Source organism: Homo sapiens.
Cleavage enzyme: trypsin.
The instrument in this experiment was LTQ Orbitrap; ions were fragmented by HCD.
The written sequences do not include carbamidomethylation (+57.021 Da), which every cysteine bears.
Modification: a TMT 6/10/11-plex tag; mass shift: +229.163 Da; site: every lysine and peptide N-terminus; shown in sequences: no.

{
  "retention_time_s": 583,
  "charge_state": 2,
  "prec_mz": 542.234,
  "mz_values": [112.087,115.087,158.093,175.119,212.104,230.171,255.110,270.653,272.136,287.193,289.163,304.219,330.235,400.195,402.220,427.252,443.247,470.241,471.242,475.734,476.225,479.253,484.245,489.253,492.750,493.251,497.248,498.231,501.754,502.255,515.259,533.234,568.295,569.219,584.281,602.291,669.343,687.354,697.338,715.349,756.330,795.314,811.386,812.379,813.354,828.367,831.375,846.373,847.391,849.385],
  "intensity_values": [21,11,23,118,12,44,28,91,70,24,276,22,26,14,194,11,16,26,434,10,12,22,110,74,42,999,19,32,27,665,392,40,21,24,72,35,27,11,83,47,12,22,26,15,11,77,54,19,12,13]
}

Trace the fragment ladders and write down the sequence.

The precursor has m/z 542.234 and charge 2+, which gives a neutral mass of 1082.453 Da.

From the C-terminus, the y series, with water plus one proton (19.018) as its origin:
y1 175.119: +156.101 = R
y2 289.163: +114.044 = N
y4 515.259: +226.096 = maybe E + P; order not shown
Subtracting the last y ion from MH+: 568.20 = residues not identified by this step

Reading from the N-terminal end, the b series starts at a proton (1.007):
b1 287.193: +286.186 = G with the terminal +229.16
b2 402.220: +115.027 = D
b3 569.219: +166.999 = S(+79.97)
b5 795.314: +226.095 = maybe E + P; order not shown
From the end of the b ladder to the whole peptide (MH+, less water): 270.14 = maybe N + R; order not shown

Reading, N- to C-terminus: GDS[Phospho]<226.095>NR (unresolved stretches are given as masses).

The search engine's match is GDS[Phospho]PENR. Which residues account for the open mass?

The gap of 226.095 is PE, calculated 226.095.
Total: 1082.460 Da calculated, 1082.453 Da from the precursor.

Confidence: 90%
Peak labels: 175.119 y1, 289.163 y2, 515.259 y4, 287.193 b1, 402.220 b2, 569.219 b3, 795.314 b5, 158.093 y1-NH3, 272.136 y2-NH3, 400.195 y3-H2O, 497.248 y4-H2O, 498.231 y4-NH3, 584.281 y5-H3PO4, 471.242 b3-H3PO4, 568.295 b4-H3PO4, 697.338 b5-H3PO4, 811.386 b6-H3PO4, 493.251 parent-H3PO4++, 533.234 parent-H2O++, 112.087 imm R-NH3, 230.171 cleaved tag